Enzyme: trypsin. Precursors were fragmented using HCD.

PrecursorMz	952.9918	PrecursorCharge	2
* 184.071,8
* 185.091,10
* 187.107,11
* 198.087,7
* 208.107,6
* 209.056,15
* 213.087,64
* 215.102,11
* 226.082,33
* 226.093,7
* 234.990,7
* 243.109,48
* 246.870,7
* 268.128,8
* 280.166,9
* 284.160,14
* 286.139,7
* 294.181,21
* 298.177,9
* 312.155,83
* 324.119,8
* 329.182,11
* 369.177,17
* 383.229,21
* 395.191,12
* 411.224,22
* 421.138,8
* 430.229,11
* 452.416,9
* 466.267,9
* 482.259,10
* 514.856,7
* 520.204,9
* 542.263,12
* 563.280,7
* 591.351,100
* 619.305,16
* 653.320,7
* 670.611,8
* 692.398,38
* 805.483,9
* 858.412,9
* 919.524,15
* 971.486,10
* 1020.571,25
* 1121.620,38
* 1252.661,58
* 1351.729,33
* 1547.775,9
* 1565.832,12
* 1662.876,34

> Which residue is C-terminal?
K, that is, lysine.

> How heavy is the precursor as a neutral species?
Multiplying (m/z − 1.00728) by 2 gives a neutral mass of 1903.969 Da.

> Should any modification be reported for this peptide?
Modifications to report: none.

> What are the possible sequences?
#1 NQPDVVMTTNITPSIFK: 0.99

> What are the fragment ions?
y(2): 294.181
y(5): 591.351
y(6): 692.398
y(7): 805.483
y(8): 919.524
y(9): 1020.571
y(10): 1121.620
y(11): 1252.661
y(12): 1351.729
y(14): 1565.832
y(15): 1662.876
b(2): 243.109
b(6): 653.320
b(2)-NH3: 226.082
internal PS: 185.091
internal DV-CO: 187.107
internal PD: 213.087
internal DV: 215.102
internal TPS-H2O: 268.128
internal PSI-H2O: 280.166
internal TPS: 286.139
internal PSI: 298.177
internal PDV: 312.155
internal TNI: 329.182
internal PDVV: 411.224
internal TTNI: 430.229
internal PDVVM: 542.263

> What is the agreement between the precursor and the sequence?
Using the theoretical m/z of 952.9930, one obtains an error of -1.2 ppm.

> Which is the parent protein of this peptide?
Magnesium-protoporphyrin IX monomethyl ester oxidative cyclase, 66 kDa subunit (bchE, H2VFK1), residues 63 to 79.

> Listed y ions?
y2, y5, y6, y7, y8, y9, y10, y11, y12, y14 and y15.

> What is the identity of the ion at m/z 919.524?
The signal at m/z 919.524 is annotated y(8): the last 8 residues (NITPSIFK), charge 1+.